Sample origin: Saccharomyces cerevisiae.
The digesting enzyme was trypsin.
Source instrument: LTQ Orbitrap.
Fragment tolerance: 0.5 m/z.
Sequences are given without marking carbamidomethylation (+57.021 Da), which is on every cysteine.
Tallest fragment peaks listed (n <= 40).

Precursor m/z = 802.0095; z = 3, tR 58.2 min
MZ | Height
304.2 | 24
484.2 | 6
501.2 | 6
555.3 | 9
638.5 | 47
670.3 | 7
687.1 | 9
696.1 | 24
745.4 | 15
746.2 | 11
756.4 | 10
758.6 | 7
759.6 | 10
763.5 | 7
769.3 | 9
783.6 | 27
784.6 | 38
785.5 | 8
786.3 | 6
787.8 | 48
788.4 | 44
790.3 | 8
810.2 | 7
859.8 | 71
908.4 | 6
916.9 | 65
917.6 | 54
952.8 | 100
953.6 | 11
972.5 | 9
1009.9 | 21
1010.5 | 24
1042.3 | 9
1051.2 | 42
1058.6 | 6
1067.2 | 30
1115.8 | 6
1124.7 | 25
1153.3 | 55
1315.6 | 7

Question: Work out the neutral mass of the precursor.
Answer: 2403.007 Da, calculated as (m/z − 1.00728) × 3.

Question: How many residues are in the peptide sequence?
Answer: It has 22 residues.

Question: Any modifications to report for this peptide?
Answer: No, none to report.

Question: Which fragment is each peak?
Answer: 304.2 -> y2 | 484.2 -> b5-NH3 | 501.2 -> b5 | 555.3 -> b6-NH3 | 638.5 -> y11^2 | 670.3 -> b7-NH3 | 687.1 -> b7 or y12-H2O^2 | 696.1 -> y12^2 | 745.4 -> y13^2 | 769.3 -> b8-NH3 or y21^3 | 810.2 -> y14^2 | 859.8 -> y15^2 | 916.9 -> y16^2 | 952.8 -> y17^2 | 1009.9 -> y18^2 | 1042.3 -> b20-H2O^2 or b20-NH3^2 | 1051.2 -> b20^2 | 1067.2 -> y19^2 | 1124.7 -> y20^2 | 1153.3 -> y21^2

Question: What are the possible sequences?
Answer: {"VGDNDADVEVDAGEREENADER": "secure"}